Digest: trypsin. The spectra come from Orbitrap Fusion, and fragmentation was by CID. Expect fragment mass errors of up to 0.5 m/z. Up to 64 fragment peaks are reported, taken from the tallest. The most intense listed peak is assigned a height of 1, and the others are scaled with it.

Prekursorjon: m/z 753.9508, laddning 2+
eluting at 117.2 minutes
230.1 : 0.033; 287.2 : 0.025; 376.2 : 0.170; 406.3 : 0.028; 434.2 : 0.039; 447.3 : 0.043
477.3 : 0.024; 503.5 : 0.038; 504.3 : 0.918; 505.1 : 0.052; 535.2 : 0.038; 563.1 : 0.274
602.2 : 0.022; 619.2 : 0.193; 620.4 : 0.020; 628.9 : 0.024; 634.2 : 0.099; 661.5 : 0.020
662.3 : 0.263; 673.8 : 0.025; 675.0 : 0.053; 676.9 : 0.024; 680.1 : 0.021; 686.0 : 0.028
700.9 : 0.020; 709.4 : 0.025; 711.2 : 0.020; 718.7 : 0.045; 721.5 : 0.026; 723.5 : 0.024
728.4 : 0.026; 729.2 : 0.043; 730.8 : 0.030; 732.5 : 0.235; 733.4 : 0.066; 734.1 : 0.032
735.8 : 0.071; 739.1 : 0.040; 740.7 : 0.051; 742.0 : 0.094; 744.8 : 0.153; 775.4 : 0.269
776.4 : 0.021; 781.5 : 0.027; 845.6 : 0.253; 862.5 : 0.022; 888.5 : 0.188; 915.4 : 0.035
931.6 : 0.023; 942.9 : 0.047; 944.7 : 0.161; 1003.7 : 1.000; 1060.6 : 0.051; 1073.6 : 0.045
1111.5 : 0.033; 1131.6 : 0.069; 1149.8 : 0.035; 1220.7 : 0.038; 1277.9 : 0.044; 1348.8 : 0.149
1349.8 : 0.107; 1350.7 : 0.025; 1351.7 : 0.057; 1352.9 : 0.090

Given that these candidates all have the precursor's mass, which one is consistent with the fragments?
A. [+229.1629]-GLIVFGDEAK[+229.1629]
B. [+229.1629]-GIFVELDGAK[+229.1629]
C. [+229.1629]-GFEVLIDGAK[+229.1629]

Pick C, [+229.1629]-GFEVLIDGAK[+229.1629].

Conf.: 0.99
Peak assignments: 287.2: b1, 376.2: y1, 406.3: a2, 434.2: b2, 447.3: y2, 504.3: y3, 505.1: y3 M+1, 535.2: a3, 563.1: b3, 619.2: y4, 620.4: y4 M+1, 662.3: b4, 732.5: y5, 733.4: y5 M+1, 744.8: p-H2O(2+), 775.4: b5, 776.4: b5 M+1, 845.6: y6, 888.5: b6, 944.7: y7, 1003.7: b7, 1060.6: b8, 1073.6: y8, 1131.6: b9, 1220.7: y9